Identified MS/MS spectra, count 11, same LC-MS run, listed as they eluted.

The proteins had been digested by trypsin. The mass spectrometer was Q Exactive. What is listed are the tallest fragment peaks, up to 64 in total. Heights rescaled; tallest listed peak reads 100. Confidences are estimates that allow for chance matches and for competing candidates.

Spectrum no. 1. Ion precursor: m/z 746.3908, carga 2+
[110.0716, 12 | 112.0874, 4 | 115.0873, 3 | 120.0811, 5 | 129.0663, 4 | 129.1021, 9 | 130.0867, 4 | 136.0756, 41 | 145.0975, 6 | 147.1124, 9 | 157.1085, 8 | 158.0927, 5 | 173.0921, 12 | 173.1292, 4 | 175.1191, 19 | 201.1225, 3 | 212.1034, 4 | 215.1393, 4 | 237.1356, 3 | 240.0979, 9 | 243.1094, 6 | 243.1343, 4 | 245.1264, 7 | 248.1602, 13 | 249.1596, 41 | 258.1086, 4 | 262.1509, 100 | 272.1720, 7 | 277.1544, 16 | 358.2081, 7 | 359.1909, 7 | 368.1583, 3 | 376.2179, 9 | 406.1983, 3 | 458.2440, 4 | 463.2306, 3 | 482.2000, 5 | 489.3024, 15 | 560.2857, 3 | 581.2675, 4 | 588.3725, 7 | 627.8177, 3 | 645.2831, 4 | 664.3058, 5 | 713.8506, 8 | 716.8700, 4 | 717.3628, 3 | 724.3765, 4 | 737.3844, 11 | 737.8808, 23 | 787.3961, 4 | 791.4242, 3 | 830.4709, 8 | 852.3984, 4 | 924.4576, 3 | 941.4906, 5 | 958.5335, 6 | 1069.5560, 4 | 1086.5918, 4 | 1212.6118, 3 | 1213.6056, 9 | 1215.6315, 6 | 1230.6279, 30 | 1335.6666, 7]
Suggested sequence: RPFYHLTVTDSR
Chance of being right: 90%
Runners-up: none in contention
Explained peaks:
175.1191,y1
262.1509,y2
791.4242,y7
1335.6666,y11
458.2440,b7++
1230.6279,b10
157.1085,y1-H2O
158.0927,y1-NH3
245.1264,y2-NH3
237.1356,b2-NH3
1212.6118,b10-H2O
1213.6056,b10-NH3
737.3844,precursor-H2O++
737.8808,precursor-NH3++
173.1292,internal-TV-CO
201.1225,internal-TV
215.1393,internal-LT
110.0716,imm H
112.0874,imm R-NH3
120.0811,imm F
136.0756,imm Y

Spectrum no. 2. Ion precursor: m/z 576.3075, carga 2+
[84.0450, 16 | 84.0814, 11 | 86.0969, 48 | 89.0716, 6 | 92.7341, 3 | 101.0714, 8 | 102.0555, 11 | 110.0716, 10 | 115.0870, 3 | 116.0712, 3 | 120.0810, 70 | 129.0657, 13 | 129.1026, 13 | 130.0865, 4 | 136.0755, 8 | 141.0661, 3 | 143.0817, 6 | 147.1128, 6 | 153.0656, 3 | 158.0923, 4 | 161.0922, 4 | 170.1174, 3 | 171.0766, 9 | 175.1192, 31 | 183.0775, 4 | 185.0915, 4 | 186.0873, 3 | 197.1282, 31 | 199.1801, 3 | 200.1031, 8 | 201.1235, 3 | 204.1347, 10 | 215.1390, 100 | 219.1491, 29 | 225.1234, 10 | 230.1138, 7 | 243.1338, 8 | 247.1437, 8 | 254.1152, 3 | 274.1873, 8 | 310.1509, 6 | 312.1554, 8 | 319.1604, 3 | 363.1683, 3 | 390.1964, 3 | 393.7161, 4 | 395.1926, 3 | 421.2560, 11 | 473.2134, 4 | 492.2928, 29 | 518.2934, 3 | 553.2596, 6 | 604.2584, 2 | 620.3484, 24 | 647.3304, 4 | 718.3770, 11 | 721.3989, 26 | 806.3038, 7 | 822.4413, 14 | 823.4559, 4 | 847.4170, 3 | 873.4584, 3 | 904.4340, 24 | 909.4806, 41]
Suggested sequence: EISTTQAFVR
Chance of being right: 99%
Runners-up: none in contention
Explained peaks:
175.1192,y1
274.1873,y2
421.2560,y3
492.2928,y4
620.3484,y5
721.3989,y6
822.4413,y7
909.4806,y8
243.1338,b2
158.0923,y1-NH3
225.1234,b2-H2O
312.1554,b3-H2O
102.0555,a1
215.1390,a2
200.1031,internal-QA
201.1235,internal-IS
219.1491,internal-FV-CO
230.1138,internal-TQ
247.1437,internal-FV
84.0450,imm E-H2O
86.0969,imm L/I
101.0714,imm Q
120.0810,imm F

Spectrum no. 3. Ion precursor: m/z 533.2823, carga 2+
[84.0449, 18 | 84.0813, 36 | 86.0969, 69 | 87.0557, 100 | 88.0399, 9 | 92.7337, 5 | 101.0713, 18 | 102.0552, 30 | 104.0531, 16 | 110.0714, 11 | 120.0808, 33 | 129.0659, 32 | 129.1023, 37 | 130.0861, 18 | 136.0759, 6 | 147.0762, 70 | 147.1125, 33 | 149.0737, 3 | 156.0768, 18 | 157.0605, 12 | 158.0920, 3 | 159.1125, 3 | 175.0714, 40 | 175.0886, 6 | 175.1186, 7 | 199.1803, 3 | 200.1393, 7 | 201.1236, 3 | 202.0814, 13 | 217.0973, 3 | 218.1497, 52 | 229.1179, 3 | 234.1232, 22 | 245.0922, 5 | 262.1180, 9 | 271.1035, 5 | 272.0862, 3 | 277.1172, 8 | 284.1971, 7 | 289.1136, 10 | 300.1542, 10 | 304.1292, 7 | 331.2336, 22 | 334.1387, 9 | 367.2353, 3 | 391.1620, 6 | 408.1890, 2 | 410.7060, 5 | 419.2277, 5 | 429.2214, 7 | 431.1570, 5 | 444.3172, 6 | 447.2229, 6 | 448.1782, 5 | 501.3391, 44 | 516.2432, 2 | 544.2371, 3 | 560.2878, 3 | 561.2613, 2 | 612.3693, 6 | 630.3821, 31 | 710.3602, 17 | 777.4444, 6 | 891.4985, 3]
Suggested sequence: SSNFEGLIAK
Chance of being right: 99%
Runners-up: none in contention
Explained peaks:
147.1125,y1
218.1497,y2
331.2336,y3
444.3172,y4
501.3391,y5
630.3821,y6
777.4444,y7
891.4985,y8
175.0714,b2
289.1136,b3
129.1023,y1-H2O
130.0861,y1-NH3
200.1393,y2-H2O
201.1236,y2-NH3
612.3693,y6-H2O
157.0605,b2-H2O
271.1035,b3-H2O
272.0862,b3-NH3
147.0762,a2
202.0814,internal-SN
234.1232,internal-NF-CO
262.1180,internal-NF
277.1172,internal-FE
284.1971,internal-GLI
300.1542,internal-EGL
334.1387,internal-FEG
391.1620,internal-NFE
447.2229,internal-FEGL
84.0449,imm E-H2O
84.0813,imm K-NH3
86.0969,imm L/I
87.0557,imm N
102.0552,imm E
120.0808,imm F

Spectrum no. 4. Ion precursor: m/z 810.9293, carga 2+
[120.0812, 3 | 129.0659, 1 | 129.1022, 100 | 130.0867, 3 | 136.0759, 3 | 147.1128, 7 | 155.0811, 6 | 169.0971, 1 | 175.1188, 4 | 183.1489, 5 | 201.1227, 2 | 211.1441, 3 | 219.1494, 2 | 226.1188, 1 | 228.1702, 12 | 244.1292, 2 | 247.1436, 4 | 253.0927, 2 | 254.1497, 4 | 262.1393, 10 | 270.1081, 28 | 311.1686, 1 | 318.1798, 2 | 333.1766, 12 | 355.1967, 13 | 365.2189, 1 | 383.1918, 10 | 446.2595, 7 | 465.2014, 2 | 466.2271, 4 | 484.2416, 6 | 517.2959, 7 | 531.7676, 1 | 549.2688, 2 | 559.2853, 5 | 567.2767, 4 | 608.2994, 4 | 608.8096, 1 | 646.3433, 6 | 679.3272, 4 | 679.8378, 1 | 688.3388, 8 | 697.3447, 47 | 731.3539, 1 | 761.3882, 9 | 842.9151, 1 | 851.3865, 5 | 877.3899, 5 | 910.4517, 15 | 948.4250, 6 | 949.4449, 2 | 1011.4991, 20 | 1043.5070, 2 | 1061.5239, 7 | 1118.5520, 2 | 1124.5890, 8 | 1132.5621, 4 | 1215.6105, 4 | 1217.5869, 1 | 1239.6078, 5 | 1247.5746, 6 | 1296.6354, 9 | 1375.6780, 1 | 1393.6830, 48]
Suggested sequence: VKPGDLTTYEALADK
Chance of being right: 99%
Runners-up: none in contention
Explained peaks:
147.1128,y1
262.1393,y2
333.1766,y3
446.2595,y4
517.2959,y5
646.3433,y6
910.4517,y8
1011.4991,y9
1124.5890,y10
1239.6078,y11
1296.6354,y12
1393.6830,y13
697.3447,y13++
761.3882,y14++
228.1702,b2
129.1022,y1-H2O
130.0867,y1-NH3
244.1292,y2-H2O
1375.6780,y13-H2O
688.3388,y13-H2O++
211.1441,b2-NH3
365.2189,b4-NH3
155.0811,internal-PG
270.1081,internal-PGD
383.1918,internal-PGDL
484.2416,internal-PGDLT
136.0759,imm Y

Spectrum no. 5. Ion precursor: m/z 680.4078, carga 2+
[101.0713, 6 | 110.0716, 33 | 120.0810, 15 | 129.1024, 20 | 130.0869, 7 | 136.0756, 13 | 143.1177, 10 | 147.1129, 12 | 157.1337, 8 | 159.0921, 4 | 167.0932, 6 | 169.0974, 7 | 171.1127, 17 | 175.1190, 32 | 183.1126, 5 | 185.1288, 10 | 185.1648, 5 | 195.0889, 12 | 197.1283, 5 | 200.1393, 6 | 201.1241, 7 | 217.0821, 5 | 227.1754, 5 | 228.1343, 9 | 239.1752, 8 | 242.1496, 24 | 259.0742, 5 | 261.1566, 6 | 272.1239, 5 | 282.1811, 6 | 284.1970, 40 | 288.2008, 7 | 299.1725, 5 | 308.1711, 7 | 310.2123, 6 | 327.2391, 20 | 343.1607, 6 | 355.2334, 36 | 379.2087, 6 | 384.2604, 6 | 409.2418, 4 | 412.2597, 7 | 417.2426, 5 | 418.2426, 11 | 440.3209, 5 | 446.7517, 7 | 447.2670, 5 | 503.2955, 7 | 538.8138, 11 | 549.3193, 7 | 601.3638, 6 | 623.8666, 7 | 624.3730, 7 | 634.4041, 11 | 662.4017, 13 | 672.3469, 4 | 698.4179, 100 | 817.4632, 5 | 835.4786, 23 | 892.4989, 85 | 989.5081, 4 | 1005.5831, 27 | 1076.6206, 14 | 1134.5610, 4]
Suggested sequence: LGLAIGHPALLER
Chance of being right: 99%
Runners-up: none in contention
Explained peaks:
175.1190,y1
417.2426,y3
601.3638,y5
698.4179,y6
835.4786,y7
418.2426,y7++
892.4989,y8
446.7517,y8++
1005.5831,y9
503.2955,y9++
1076.6206,y10
538.8138,y10++
623.8666,y12++
171.1127,b2
284.1970,b3
355.2334,b4
662.4017,b7
817.4632,y7-H2O
409.2418,y7-H2O++
143.1177,a2
327.2391,a4
634.4041,a7
157.1337,internal-LA-CO
167.0932,internal-GH-CO
169.0974,internal-PA
185.1288,internal-LA
195.0889,internal-GH
227.1754,internal-LL
242.1496,internal-GLA
282.1811,internal-PAL
308.1711,internal-IGH
379.2087,internal-AIGH
110.0716,imm H
624.3730,y12++ iso1

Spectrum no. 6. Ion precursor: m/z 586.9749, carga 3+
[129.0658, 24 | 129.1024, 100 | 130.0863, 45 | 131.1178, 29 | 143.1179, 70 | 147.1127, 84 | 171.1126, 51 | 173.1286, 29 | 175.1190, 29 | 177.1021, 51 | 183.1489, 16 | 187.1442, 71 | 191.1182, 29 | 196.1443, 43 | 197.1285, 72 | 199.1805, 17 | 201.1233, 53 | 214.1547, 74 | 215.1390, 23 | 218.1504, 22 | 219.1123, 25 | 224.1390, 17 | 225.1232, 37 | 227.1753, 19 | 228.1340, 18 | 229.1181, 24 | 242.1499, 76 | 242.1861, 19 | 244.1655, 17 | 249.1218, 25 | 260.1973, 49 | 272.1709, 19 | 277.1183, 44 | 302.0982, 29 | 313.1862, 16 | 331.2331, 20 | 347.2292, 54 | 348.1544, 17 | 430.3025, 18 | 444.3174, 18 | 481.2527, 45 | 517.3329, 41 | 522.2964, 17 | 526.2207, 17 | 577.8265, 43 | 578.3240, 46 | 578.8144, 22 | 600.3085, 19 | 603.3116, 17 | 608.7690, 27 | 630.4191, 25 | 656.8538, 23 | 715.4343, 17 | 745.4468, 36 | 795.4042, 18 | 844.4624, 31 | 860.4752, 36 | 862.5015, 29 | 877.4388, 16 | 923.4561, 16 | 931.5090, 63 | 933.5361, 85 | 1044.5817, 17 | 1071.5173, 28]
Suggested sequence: VAFELKEDDMHAILK
Chance of being right: 99%
Runners-up: none in contention
Explained peaks:
147.1127,y1
260.1973,y2
187.1442,y3++
444.3174,y4
1071.5173,y9
600.3085,y10++
656.8538,y11++
481.2527,y12+++
171.1126,b2
129.1024,y1-H2O
130.0863,y1-NH3
242.1861,y2-H2O
143.1179,a2
348.1544,internal-AFE

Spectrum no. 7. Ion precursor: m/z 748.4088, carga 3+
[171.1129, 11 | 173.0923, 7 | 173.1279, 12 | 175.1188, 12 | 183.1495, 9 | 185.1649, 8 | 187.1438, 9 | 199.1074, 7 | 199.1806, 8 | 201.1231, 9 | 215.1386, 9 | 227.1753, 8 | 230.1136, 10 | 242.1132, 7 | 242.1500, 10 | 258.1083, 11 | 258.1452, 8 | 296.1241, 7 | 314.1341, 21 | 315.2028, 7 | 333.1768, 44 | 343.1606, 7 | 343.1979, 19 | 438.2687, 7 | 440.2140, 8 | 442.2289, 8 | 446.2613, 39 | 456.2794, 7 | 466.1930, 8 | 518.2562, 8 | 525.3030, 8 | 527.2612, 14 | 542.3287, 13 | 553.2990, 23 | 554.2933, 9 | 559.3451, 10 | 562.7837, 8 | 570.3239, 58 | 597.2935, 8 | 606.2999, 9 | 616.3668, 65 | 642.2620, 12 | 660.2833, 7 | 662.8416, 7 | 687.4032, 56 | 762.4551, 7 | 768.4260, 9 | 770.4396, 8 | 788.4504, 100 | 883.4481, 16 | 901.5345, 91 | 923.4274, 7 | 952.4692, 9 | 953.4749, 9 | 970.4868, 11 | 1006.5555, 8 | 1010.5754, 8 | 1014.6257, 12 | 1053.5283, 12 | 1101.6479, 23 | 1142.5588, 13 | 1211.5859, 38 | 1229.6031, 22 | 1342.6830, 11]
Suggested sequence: KVDNLPTDSTASILTAGLLGEK
Chance of being right: 99%
Runners-up: none in contention
Explained peaks:
333.1768,y3
446.2613,y4
559.3451,y5
616.3668,y6
687.4032,y7
788.4504,y8
901.5345,y9
1014.6257,y10
1101.6479,y11
343.1979,b3
570.3239,b5
768.4260,b7
883.4481,b8
442.2289,b8++
970.4868,b9
1142.5588,b11
1229.6031,b12
1342.6830,b13
258.1452,y2-H2O
770.4396,y8-H2O
440.2140,b4-NH3
553.2990,b5-NH3
952.4692,b9-H2O
1053.5283,b10-H2O
527.2612,b10-H2O++
562.7837,b11-H2O++
1211.5859,b12-H2O
606.2999,b12-H2O++
662.8416,b13-H2O++
315.2028,a3
542.3287,a5
171.1129,internal-GL
173.0923,internal-TA
173.1279,internal-SI-CO
187.1438,internal-LT-CO
199.1074,internal-PT
199.1806,internal-IL-CO
201.1231,internal-SI
215.1386,internal-LT
227.1753,internal-IL
230.1136,internal-TAG
242.1500,internal-AGL
296.1241,internal-PTD-H2O
314.1341,internal-PTD
343.1606,internal-DNL
953.4749,b9-H2O iso1

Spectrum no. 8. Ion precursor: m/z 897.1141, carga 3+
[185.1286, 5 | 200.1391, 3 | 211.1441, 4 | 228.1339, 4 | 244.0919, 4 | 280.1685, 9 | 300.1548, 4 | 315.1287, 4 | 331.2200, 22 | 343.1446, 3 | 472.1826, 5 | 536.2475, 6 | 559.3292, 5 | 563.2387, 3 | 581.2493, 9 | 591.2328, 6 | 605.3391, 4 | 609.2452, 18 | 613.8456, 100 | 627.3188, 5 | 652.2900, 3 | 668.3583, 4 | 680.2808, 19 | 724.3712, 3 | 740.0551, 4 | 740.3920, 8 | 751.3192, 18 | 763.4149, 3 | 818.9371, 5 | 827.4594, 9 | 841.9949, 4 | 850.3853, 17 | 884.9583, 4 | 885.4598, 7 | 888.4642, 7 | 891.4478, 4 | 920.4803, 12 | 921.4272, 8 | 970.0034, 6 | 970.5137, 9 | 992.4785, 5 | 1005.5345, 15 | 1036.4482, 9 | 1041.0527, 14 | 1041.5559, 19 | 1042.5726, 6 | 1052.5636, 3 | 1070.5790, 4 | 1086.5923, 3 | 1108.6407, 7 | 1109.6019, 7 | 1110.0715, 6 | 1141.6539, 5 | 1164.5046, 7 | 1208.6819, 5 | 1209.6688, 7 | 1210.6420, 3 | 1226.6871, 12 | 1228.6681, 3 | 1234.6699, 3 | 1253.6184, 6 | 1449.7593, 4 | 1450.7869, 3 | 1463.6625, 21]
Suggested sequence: [Gln->pyro-Glu]-QMGATHAAVADQLADPASAILDIDRR
Chance of being right: 90%
Runners-up: none in contention
Explained peaks:
331.2200,y2
559.3292,y4
280.1685,y4++
1226.6871,y11
613.8456,y11++
763.4149,y14++
827.4594,y15++
884.9583,y16++
920.4803,y17++
970.0034,y18++
1005.5345,y19++
1041.0527,y20++
472.1826,b5
609.2452,b6
680.2808,b7
751.3192,b8
850.3853,b9
921.4272,b10
1036.4482,b11
1164.5046,b12
1463.6625,b15
1041.5559,y9-NH3
1208.6819,y11-H2O
1209.6688,y11-NH3
605.3391,y11-NH3++
818.9371,y15-NH3++
591.2328,b6-H2O
581.2493,a6
652.2900,a7
891.4478,precursor-NH3+++
185.1286,internal-LA
244.0919,internal-DQ
300.1548,internal-LAD
315.1287,internal-ADQ
885.4598,y16++ iso1
970.5137,y18++ iso1

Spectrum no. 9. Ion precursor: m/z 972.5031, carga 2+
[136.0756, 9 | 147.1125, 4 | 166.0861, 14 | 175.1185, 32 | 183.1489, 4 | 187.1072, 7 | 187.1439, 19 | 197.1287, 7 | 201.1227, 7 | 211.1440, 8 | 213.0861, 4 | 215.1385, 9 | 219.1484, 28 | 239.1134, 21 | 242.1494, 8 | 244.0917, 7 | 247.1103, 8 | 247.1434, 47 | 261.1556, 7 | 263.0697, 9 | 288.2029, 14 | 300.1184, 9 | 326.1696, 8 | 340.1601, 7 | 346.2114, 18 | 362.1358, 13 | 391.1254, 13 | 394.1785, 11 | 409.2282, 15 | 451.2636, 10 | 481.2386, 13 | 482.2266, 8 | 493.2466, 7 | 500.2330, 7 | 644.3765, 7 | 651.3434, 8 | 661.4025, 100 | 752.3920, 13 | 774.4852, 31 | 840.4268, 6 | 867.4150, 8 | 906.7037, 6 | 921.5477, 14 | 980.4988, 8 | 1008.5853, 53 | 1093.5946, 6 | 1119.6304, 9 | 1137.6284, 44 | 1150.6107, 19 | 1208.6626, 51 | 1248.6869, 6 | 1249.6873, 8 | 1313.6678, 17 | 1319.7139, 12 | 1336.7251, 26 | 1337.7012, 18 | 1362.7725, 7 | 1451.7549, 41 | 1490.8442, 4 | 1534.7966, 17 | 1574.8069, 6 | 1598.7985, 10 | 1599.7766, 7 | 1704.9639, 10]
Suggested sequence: VFVM[Oxidation]DQAESFLPLYLR
Chance of being right: 99%
Runners-up: none in contention
Explained peaks:
175.1185,y1
288.2029,y2
451.2636,y3
661.4025,y5
774.4852,y6
921.5477,y7
1008.5853,y8
1137.6284,y9
1208.6626,y10
1336.7251,y11
1451.7549,y12
1598.7985,y13
247.1434,b2
346.2114,b3
493.2466,b4
644.3765,y5-NH3
840.4268,y14-H2O++
219.1484,a2
183.1489,internal-LP-CO
211.1440,internal-LP
244.0917,internal-DQ
247.1103,internal-VM[Oxidation]
263.0697,internal-M[Oxidation]D
362.1358,internal-VM[Oxidation]D
391.1254,internal-M[Oxidation]DQ
394.1785,internal-FVM[Oxidation]
136.0756,imm Y

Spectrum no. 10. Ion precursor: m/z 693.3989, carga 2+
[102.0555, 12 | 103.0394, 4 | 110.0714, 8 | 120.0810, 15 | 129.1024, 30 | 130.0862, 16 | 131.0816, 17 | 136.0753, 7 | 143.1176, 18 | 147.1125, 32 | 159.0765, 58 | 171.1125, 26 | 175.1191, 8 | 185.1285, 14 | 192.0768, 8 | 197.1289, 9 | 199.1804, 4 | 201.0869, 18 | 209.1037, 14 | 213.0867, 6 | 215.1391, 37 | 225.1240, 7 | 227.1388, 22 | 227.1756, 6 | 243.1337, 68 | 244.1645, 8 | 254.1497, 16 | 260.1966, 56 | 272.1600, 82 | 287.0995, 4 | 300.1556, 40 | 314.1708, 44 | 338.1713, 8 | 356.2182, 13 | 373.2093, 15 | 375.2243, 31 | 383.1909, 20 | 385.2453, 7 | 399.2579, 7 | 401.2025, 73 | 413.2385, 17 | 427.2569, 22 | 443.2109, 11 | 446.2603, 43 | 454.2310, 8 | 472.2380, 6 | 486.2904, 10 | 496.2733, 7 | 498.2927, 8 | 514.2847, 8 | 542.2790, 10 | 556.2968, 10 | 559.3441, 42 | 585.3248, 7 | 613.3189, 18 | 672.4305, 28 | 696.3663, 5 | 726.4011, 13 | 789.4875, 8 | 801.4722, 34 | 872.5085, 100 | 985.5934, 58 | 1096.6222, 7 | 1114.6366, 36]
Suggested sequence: TGLEIAEILADLK
Chance of being right: 99%
Runners-up: none in contention
Explained peaks:
147.1125,y1
260.1966,y2
375.2243,y3
446.2603,y4
559.3441,y5
672.4305,y6
801.4722,y7
872.5085,y8
985.5934,y9
1114.6366,y10
159.0765,b2
272.1600,b3
401.2025,b4
514.2847,b5
585.3248,b6
129.1024,y1-H2O
130.0862,y1-NH3
1096.6222,y10-H2O
254.1497,b3-H2O
383.1909,b4-H2O
496.2733,b5-H2O
131.0816,a2
244.1645,a3
373.2093,a4
486.2904,a5
143.1176,internal-GL-CO
171.1125,internal-GL
185.1285,internal-IA
199.1804,internal-IL-CO
201.0869,internal-AE
215.1391,internal-LE-CO
225.1240,internal-LE-H2O
227.1756,internal-IL
243.1337,internal-LE
300.1556,internal-GLE
314.1708,internal-EIA
356.2182,internal-LEI
413.2385,internal-GLEI
427.2569,internal-LEIA
443.2109,internal-EIAE
102.0555,imm E

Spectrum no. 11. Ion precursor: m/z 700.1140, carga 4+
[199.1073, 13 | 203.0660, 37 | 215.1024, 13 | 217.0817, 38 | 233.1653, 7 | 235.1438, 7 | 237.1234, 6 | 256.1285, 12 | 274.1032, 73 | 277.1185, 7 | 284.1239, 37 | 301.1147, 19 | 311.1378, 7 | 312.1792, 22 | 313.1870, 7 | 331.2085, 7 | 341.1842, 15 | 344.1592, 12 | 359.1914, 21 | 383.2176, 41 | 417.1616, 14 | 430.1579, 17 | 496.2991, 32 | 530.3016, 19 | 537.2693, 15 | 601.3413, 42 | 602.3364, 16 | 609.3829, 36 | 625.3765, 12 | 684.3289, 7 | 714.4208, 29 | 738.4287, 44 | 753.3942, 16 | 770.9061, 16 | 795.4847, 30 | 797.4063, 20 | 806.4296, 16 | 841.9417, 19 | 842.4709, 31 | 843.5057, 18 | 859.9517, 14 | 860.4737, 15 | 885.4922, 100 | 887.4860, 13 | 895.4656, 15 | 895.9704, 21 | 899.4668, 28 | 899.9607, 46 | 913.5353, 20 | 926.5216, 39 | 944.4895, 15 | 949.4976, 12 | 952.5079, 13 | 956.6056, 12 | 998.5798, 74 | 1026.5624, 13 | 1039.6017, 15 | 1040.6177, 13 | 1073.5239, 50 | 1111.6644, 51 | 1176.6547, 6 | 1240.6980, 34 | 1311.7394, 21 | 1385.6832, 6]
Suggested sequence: TDGLPTYFLANVVDDHLMGITHVLR
Chance of being right: 90%
Runners-up: none in contention
Explained peaks:
625.3765,y5
313.1870,y5++
795.4847,y7
926.5216,y8
1039.6017,y9
1176.6547,y10
753.3942,y13++
859.9517,y15++
895.4656,y16++
899.4668,y24+++
217.0817,b2
274.1032,b3
895.9704,y16++ iso1